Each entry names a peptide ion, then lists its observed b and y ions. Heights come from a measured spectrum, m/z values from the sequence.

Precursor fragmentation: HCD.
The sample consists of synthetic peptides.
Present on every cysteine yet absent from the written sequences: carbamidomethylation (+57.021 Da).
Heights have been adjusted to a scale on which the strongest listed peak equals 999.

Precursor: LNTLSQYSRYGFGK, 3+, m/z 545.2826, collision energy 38
147.113 307 y1
204.134 556 y2
228.134 627 b2
329.182 221 b3
351.203 149 y3
407.714 56 y7++
408.224 199 y4
442.266 19 b4
489.246 189 y8++
553.275 147 y9++
571.287 178 y5
596.791 661 y10++
653.333 196 y11++
703.857 121 y12++
727.389 115 y6
744.367 23 b13++
760.878 67 y13++
814.421 629 y7
977.484 973 y8
1105.542 306 y9
1192.575 999 y10
1305.659 108 y11

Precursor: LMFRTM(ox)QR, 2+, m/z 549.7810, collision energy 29
175.119 999 y1
245.132 804 b2
303.178 119 y2
427.719 106 y6++
548.301 346 b4
551.261 519 y4
796.384 224 b6
924.443 324 b7

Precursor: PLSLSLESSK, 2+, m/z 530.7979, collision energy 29
147.113 36 y1
211.144 711 b2
234.145 31 y2
298.176 199 b3
321.177 98 y3
382.213 3 y7++
411.260 58 b4
450.219 54 y4
482.271 17 y9++
498.292 29 b5
563.304 63 y5
611.376 9 b6
650.336 230 y6
740.419 18 b7
763.420 121 y7
827.451 4 b8
850.452 999 y8
963.536 197 y9

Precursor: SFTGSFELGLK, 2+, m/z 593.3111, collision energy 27
147.113 369 y1
235.108 770 b2
317.218 129 y3
336.155 221 b3
476.261 178 y9++
706.413 232 y6
793.445 247 y7
850.467 572 y8
951.515 999 y9

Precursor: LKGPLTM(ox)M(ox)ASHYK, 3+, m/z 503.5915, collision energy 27
147.113 54 y1
242.186 175 b2
299.208 21 b3
303.156 6 y5++
305.700 10 b6++
310.176 90 y2
376.673 30 y6++
379.217 29 b7++
396.261 13 b4
447.235 39 y3
450.191 59 y7++
452.735 13 b8++
488.254 6 b9++
500.715 118 y8++
509.345 24 b5
534.267 108 y4
557.257 24 y9++
600.299 32 b11++
605.304 106 y5
605.783 101 y10++
610.392 31 b6
634.294 999 y11++
681.831 14 b12++
698.342 215 y12++
752.340 94 y6
757.428 12 b7
899.375 42 y7
975.500 4 b9
1000.423 44 y8
1113.507 14 y9

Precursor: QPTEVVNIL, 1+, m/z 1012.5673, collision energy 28
456.209 327 b4
555.277 953 b5
654.346 901 b6
768.389 861 b7
881.473 999 b8

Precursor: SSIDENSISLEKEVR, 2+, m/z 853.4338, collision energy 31
175.071 121 b2
175.119 250 y1
274.187 299 y2
288.155 65 b3
403.182 192 b4
403.230 140 y3
530.803 28 y9++
531.325 207 y4
532.225 87 b5
587.825 139 y10++
646.268 36 b6
652.346 284 y11++
660.367 248 y5
709.860 288 y12++
733.300 100 b7
766.402 278 y13++
773.452 202 y6
809.918 147 y14++
860.484 999 y7
973.568 360 y8
1060.600 505 y9
1174.643 469 y10
1303.685 160 y11
1418.712 310 y12
1432.680 29 b13
1531.749 70 b14

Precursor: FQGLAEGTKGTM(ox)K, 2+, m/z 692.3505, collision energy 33
147.113 78 y1
276.134 999 b2
294.148 78 y2
333.156 948 b3
395.196 37 y3
434.216 70 y8++
446.240 96 b4
452.217 195 y4
469.734 76 y9++
517.277 37 b5
526.276 30 y10++
545.780 18 b11++
554.787 229 y11++
580.312 132 y5
618.816 102 y12++
646.320 36 b6
681.360 81 y6
703.341 9 b7
738.381 448 y7
867.424 375 y8
938.461 698 y9
1051.545 108 y10
1090.553 131 b11
1108.567 829 y11
1237.588 12 b12

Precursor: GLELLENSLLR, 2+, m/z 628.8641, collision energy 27
171.113 479 b2
175.119 117 y1
288.203 110 y2
300.155 600 b3
366.206 6 y6++
401.287 60 y3
413.239 342 b4
422.748 44 y7++
479.290 37 y8++
488.319 123 y4
526.324 131 b5
543.811 48 y9++
600.353 4 y10++
602.362 368 y5
655.366 37 b6
731.405 999 y6
769.409 8 b7
844.489 855 y7
856.441 12 b8
957.573 430 y8
969.525 11 b9
1082.609 9 b10
1086.615 180 y9

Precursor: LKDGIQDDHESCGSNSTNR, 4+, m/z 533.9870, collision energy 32
175.119 187 y1
239.124 37 y4++
242.186 171 b2
289.162 363 y2
357.213 40 b3
390.210 643 y3
477.242 999 y4
511.749 43 b9++
527.319 138 b5
576.270 122 b10++
591.284 655 y5
678.317 112 y6
699.801 118 b12++
728.312 264 b13++
735.338 42 y7
771.828 127 b14++
828.850 52 b15++

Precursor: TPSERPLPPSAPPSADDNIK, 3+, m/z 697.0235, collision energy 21
147.113 6 y1
199.108 17 b2
286.140 4 b3
286.145 4 b5++
334.672 3 b6++
374.240 6 y3
391.214 14 b7++
430.211 10 y8++
439.740 83 b8++
478.738 999 y9++
488.267 34 b9++
489.267 13 y4
514.256 54 y10++
531.783 51 b10++
567.301 298 b11++
571.283 10 b5
604.294 8 y5
606.299 6 y12++
615.828 91 b12++
654.825 134 y13++
664.354 14 b13++
668.336 3 b6
675.331 8 y6
707.870 6 b14++
759.894 5 y15++
762.363 14 y7
781.420 80 b7
800.902 4 b16++
859.416 128 y8
878.473 5 b8
902.465 3 y17++
945.981 30 y18++
956.468 203 y9
971.979 5 b19++
1027.505 12 y10
1062.558 22 b10
1114.537 19 y11
1133.595 256 b11
1211.590 26 y12

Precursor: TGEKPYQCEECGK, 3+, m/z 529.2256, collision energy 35
147.113 135 y1
159.076 605 b2
204.134 331 y2
288.119 132 b3
338.669 50 b6++
364.165 632 y3
391.644 132 y6++
402.698 103 b7++
416.214 78 b4
455.673 29 y7++
493.208 485 y4
513.267 23 b5
585.731 427 y9++
622.250 525 y5
649.779 385 y10++
676.330 351 b6
714.300 86 y11++
742.811 708 y12++
782.281 999 y6
804.389 138 b7
910.339 174 y7
1073.403 73 y8
1170.455 608 y9

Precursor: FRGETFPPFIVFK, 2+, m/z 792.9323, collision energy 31
147.113 408 y1
294.181 999 y2
304.177 60 b2
369.682 28 b6++
393.250 378 y3
418.208 335 b7++
466.735 348 b8++
490.241 48 b4
506.334 124 y4
540.269 532 b9++
591.289 38 b5
596.811 431 b10++
646.345 135 b11++
719.398 19 y12++
719.880 17 b12++
738.357 556 b6
750.455 52 y6
835.410 63 b7
847.508 212 y7
932.462 16 b8
994.576 20 y8
1079.531 741 b9
1095.624 25 y9
1192.615 508 b10
1281.688 49 y11
1291.683 455 b11
1438.752 138 b12

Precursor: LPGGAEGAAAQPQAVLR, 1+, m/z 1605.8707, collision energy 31
175.119 97 y1
288.203 36 y2
387.271 37 y3
396.224 78 b5
458.309 58 y4
653.325 59 b8
683.420 180 y6
724.362 80 b9
795.400 78 b10
811.478 48 y7
923.458 282 b11
1081.611 440 y11
1318.675 61 b15
1338.712 78 y14
1395.734 999 y15
1431.759 50 b16
1492.787 40 y16